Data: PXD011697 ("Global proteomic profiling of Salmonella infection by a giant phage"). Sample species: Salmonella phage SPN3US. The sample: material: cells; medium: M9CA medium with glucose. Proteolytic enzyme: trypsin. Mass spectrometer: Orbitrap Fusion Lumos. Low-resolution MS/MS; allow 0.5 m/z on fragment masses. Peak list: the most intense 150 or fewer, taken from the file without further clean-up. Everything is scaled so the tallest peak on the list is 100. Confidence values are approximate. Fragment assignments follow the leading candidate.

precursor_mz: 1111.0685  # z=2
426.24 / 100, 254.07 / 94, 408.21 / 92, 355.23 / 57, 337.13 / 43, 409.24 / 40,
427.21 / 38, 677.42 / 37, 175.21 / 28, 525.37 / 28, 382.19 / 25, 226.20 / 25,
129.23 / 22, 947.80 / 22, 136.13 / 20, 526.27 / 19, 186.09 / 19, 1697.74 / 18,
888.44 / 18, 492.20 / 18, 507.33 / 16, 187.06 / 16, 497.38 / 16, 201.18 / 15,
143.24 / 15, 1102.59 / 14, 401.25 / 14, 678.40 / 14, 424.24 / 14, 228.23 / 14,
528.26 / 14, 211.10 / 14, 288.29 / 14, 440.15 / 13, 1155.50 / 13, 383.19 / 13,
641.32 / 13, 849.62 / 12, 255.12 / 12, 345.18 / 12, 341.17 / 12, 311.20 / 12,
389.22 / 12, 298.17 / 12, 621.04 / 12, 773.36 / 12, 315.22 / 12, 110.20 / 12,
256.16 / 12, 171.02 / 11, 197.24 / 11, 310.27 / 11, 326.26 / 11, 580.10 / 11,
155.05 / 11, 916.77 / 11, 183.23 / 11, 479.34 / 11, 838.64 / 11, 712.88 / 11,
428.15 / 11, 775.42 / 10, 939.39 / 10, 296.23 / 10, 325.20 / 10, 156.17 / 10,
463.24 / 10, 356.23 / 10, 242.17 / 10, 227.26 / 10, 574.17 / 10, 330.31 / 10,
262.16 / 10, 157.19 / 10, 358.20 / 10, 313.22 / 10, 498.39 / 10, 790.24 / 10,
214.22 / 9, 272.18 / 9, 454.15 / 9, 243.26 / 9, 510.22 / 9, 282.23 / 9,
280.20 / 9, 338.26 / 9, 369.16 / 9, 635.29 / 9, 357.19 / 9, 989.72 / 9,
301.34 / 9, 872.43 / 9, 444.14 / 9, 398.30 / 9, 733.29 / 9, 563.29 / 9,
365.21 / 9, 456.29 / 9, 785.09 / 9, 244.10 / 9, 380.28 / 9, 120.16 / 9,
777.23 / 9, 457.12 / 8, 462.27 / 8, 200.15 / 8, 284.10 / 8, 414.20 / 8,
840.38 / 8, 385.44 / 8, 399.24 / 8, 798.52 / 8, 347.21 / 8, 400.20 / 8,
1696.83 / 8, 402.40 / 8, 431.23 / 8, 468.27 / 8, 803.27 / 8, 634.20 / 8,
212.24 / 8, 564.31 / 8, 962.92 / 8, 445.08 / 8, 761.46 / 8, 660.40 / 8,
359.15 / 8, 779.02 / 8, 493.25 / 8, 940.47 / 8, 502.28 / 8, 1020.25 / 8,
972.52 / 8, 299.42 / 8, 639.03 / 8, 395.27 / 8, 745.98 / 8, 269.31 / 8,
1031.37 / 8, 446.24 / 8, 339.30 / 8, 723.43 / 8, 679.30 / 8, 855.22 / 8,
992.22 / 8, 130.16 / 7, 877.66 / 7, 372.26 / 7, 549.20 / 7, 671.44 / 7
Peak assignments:
y1 +R: 175.21
y2 +I: 288.29
y3 +G: 345.18
y4 +F: 492.20
y5 +A: 563.29
y6 +N: 677.42
y8 +FD: 939.39
y16: 1696.83
b2 +(+26.02)-VQ: 254.07
b3 +T: 355.23
b4 +A: 426.24
b5 +V: 525.37
y6-NH3: 660.40
y7-NH3: 775.42
b3-H2O: 337.13
b4-H2O: 408.21
b5-H2O: 507.33
a2: 226.20
a4: 398.30
a5: 497.38
imm. F: 120.16
b3 isotope: 356.23
b4 isotope: 427.21
y4 isotope: 493.25
y6 isotope: 678.40
y8 isotope: 940.47
Best hit: (+26.02)-VQTAVPGTSTVSQFDNAFGIR (90%)
Modified residues: an acetaldehyde adduct on the N-terminus; Monoisotopic mass: 2220.1175 Da; Mass error: +2.2 ppm; Cleavages seen: 11 of 20; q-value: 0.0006; Species: Salmonella phage; Observed mass: 2220.122 Da